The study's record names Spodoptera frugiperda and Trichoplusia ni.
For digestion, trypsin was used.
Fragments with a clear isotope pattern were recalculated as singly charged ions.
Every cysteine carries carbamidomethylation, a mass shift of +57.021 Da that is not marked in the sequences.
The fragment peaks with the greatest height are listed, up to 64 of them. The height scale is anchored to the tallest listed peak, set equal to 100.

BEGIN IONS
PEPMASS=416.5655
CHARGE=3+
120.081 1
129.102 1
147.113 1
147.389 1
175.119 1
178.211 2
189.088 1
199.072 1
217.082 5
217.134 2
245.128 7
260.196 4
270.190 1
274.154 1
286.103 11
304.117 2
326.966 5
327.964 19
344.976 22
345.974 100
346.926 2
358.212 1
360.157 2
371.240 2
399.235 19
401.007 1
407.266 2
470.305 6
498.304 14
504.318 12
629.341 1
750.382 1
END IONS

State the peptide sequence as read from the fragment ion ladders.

The precursor sits at m/z 416.5655 with charge 3+, so the neutral mass is 1246.675 Da.

Start at 19.018 (water plus a proton) and follow the y series from the C-terminus:
y1 147.113: +128.095 = K
y2 260.196: +113.083 = L/I
y3 407.266: +147.070 = F
y4 504.318: +97.052 = P
y6 750.382: +246.064 = maybe D + M; order not shown
MH+ - last y ion: 497.30 = a gap, not read here

Series: b; read from: N-terminus; start: a proton (1.007):
b2 270.190: +269.183 = maybe L/I + R; order not shown
b3 399.235: +129.045 = E
b4 498.304: +99.069 = V
b5 629.341: +131.037 = M

Given the precursor mass, the b ion at 629.341 and the y ion at 504.318 break bonds that are 115.03 apart: D

Sequence with mass gaps: (269.183 Da)EVMDPFLK. I and L are not distinguished.

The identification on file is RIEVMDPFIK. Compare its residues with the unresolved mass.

269.183 = RI (calculated 269.185)
Its calculated mass is 1246.674 Da, and the precursor gives 1246.675.

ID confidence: 0.99
Ion assignments: imm F = 120.081, y1-H2O = 129.102, y1 = 147.113, y2 = 260.196, b2 = 270.190, internal-PFI = 358.212, internal-EVM = 360.157, a3 = 371.240, b3 = 399.235, y3 = 407.266, a4 = 470.305, b4 = 498.304, y4 = 504.318, b5 = 629.341, y6 = 750.382